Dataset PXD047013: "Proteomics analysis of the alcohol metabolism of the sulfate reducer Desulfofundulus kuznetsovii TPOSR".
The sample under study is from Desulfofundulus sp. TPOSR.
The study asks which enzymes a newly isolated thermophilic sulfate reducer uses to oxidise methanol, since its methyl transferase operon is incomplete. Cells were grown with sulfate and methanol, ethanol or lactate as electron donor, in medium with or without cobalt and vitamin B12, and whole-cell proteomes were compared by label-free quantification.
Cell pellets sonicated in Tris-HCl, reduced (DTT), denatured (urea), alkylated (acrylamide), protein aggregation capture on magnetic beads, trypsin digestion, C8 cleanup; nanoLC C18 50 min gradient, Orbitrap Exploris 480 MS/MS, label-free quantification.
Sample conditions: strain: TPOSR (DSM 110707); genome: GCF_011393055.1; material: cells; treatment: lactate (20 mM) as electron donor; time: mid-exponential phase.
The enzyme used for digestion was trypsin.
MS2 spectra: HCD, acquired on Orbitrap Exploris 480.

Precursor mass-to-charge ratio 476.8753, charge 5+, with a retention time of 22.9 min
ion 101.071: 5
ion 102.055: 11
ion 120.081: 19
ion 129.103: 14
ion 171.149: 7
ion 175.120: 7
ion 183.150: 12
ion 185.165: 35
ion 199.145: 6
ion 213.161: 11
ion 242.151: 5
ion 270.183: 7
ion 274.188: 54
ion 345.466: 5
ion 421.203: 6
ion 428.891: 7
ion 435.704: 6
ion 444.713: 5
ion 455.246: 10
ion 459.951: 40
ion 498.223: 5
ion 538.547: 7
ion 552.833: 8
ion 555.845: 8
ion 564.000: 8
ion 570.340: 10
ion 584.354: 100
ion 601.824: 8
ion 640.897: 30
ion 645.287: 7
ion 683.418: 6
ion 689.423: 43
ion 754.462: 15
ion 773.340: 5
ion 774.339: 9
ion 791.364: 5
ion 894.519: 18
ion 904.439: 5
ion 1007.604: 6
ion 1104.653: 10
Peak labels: 175.12 -> y1 +R; 274.19 -> y2 +V; 555.85 -> y10 2+; 584.35 -> y11 2+ +G; 640.90 -> y12 2+ +L; 689.42 -> y13 2+ +P; 459.95 -> y13 3+; 213.16 -> b2 +VL; 570.34 -> y5-H2O; 185.17 -> a2; 242.15 -> int. LQ; 101.07 -> immonium Q; 102.06 -> immonium E; 120.08 -> immonium F
Call: VLQEKEFEPLGAVRPVKADVR
Match confidence: very likely, 90%
Modified residues: none | Molecular formula: C107H178N30O31 | Monoisotopic mass: 2379.3274 Da | Share of listed intensity explained: 65% | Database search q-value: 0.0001 | Measured neutral mass: 2379.340 Da | Order not shown by the fragments: V1-L2, Q3-E8, A12-D19